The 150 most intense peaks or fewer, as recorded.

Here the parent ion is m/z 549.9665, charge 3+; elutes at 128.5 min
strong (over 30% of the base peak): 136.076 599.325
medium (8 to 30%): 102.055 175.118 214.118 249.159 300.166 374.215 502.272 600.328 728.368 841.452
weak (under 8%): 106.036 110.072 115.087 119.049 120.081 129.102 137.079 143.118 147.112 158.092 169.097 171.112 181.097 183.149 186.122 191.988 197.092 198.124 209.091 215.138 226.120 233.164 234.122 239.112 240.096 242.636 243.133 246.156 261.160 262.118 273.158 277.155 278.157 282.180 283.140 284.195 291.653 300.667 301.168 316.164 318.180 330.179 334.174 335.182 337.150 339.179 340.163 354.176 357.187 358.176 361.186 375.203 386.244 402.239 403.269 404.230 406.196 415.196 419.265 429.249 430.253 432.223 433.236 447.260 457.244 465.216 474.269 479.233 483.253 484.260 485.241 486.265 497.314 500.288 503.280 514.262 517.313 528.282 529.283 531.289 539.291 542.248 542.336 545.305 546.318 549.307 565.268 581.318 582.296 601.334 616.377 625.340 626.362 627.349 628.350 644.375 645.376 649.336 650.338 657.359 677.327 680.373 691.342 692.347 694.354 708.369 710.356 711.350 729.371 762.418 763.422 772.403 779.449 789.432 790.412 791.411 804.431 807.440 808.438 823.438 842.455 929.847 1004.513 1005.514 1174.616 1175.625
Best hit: VNFLGLYLEPQQAR
Reliability: 0.99
Elemental formula: C76H118N20O21
Calculated mass: 1646.8780 Da
Precursor mass error: -0.2 ppm
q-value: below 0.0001
Protein: Angiotensin-converting enzyme (Ace, P09470)
Position in protein: 1248-1261
Protein's organism: Mus musculus
Annotated peaks: 102.06 (imm(E)), 120.08 (imm(F)), 136.08 (imm(Y)), 137.08 (imm(Y)+i), 143.12 (int(LG-CO)), 158.09 (y1-NH3), 171.11 (int(LG)), 175.12 (y1), 186.12 (a2), 197.09 (b2-NH3), 198.12 (int(PQ-CO)), 214.12 (b2), 215.14 (int(LE-CO)), 226.12 (int(PQ)), 233.16 (int(FL-CO)), 234.12 (int(NF-CO)), 243.13 (int(LE)), 246.16 (y2), 249.16 (int(LY-CO)), 261.16 (int(FL)), 262.12 (int(NF)), 277.16 (int(LY)), 278.16 (int(LY)+i), 284.20 (int(LGL)), 291.65 (y5-NH3^2), 300.17 (y5^2), 300.67 (y5^2+i), 301.17 (y5^2+2i), 318.18 (int(FLG)), 334.17 (int(GLY)), 354.18 (int(PQQ)), 357.19 (y3-NH3), 361.19 (b3), 374.22 (y3), 375.20 (int(NFL)), 406.20 (int(YLE)), 432.22 (int(NFLG)), 447.26 (int(LGLY)), 457.24 (b4-NH3), 474.27 (b4), 484.26 (y4-H2O), 485.24 (y4-NH3), 502.27 (y4), 503.28 (y4+i), 514.26 (b5-NH3), 531.29 (b5), 582.30 (y5-NH3), 599.33 (y5), 600.33 (y5+i), 601.33 (y5+2i), 616.38 (a6), 626.36 (b6-H2O), 627.35 (b6-NH3), 628.35 (b6-NH3+i), 644.38 (b6), 645.38 (b6+i), 710.36 (y6-H2O), 728.37 (y6), 729.37 (y6+i), 779.45 (a7), 789.43 (b7-H2O), 790.41 (b7-NH3), 791.41 (b7-NH3+i), 807.44 (b7), 808.44 (b7+i), 823.44 (y7-H2O), 841.45 (y7), 842.46 (y7+i), 1004.51 (y8), 1005.51 (y8+i), 1174.62 (y10), 1175.63 (y10+i)

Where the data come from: This sample is of Mus musculus origin. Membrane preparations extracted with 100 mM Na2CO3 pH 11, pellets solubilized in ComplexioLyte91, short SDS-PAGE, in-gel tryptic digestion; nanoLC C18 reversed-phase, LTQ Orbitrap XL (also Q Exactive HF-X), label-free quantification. Cleaved with trypsin.